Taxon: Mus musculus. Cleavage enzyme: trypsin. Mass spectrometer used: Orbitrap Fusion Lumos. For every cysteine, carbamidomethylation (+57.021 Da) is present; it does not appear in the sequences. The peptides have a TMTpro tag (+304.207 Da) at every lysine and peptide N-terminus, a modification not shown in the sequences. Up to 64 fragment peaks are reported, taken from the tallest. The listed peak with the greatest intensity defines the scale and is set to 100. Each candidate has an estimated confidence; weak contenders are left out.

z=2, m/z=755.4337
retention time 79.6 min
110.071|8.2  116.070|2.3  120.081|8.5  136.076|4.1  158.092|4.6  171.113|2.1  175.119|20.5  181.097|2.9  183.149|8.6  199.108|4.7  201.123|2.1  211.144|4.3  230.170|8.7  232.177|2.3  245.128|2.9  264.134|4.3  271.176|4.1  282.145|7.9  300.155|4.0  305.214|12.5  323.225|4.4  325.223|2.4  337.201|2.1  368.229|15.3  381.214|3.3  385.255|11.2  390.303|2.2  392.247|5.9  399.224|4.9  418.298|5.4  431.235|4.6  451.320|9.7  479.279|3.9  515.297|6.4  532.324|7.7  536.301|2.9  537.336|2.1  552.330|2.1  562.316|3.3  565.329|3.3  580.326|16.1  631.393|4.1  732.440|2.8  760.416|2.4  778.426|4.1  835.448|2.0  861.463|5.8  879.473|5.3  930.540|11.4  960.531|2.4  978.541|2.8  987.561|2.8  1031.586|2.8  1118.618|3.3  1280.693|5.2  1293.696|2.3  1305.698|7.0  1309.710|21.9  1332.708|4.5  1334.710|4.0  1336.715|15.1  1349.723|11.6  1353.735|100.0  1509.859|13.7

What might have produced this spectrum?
{"SSTPTTVFPIR": "99%"}

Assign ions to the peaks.
175.119 y1
385.255 y3
532.324 y4
631.393 y5
732.440 y6
930.540 y8
1031.586 y9
1118.618 y10
392.247 b1
479.279 b2
580.326 b3
778.426 b5
879.473 b6
978.541 b7
158.092 y1-NH3
271.176 y2-NH3
368.229 y3-NH3
515.297 y4-NH3
562.316 b3-H2O
760.416 b5-H2O
861.463 b6-H2O
960.531 b7-H2O
552.330 a3
1509.859 p
282.145 int(TPT-H2O)
300.155 int(TPT)
399.224 int(PTTV)
120.081 imm. F
305.214 tag ion

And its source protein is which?
THO complex subunit 6 homolog (Thoc6, Q5U4D9), residues 248 to 258.

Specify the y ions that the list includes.
y1, y3, y4, y5, y6, y8, y9 and y10.

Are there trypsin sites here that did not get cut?
Missed sites: 0.